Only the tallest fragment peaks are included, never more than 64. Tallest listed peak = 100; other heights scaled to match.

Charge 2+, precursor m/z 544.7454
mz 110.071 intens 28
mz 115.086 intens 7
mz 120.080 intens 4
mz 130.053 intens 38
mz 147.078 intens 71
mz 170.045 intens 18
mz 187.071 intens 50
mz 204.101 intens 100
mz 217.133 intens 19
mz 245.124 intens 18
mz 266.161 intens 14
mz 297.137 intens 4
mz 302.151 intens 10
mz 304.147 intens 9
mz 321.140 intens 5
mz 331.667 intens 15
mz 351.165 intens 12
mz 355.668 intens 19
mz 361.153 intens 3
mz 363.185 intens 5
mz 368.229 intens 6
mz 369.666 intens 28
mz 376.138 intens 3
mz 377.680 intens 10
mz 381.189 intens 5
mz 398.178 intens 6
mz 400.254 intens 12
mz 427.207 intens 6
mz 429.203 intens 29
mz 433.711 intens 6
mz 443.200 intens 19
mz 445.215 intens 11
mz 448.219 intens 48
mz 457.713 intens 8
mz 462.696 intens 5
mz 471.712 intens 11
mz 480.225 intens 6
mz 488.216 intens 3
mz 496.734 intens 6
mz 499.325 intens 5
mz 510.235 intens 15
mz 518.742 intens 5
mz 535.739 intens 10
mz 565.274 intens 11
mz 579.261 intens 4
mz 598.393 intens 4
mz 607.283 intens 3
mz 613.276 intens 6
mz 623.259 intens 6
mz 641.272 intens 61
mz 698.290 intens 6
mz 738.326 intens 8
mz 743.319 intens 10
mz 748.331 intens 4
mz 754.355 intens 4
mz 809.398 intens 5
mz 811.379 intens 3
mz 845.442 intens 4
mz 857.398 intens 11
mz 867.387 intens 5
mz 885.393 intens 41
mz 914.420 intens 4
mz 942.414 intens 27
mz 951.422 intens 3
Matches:
- HKDEMPFGQ	0.99
PTMs: none | Chemical formula: C47H69N13O15S | Calculated mass: 1087.4757 Da | Precursor mass error: +0.5 ppm | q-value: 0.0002 | Species: Heligmosomoides polygyrus | Order taken from the database: none
Ion assignments:
ion	m/z
y2	204.101
y1	147.078
b5	641.272
y2-NH3	187.071
y4	448.219
b7	885.393
b6++	369.666
imm H	110.071
b8	942.414
b7++	443.200
b4	510.235
b2	266.161
y3	351.165
a7	857.398
b8++	471.712
internal-PFG	302.151
parent-H2O++	535.739
b6	738.326
b5-H2O	623.259
a5	613.276
b3	381.189
b5++	321.140
b7-H2O	867.387
y5	579.261
a8	914.420
imm F	120.080
y8	951.422
b6-NH3++	361.153

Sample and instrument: Organism of origin: Heligmosomoides polygyrus bakeri. Conditions of this sample: material: excretory-secretory products; time: L4 stage (6 days post infection). Enzyme: trypsin. Spectra from LTQ Orbitrap Elite.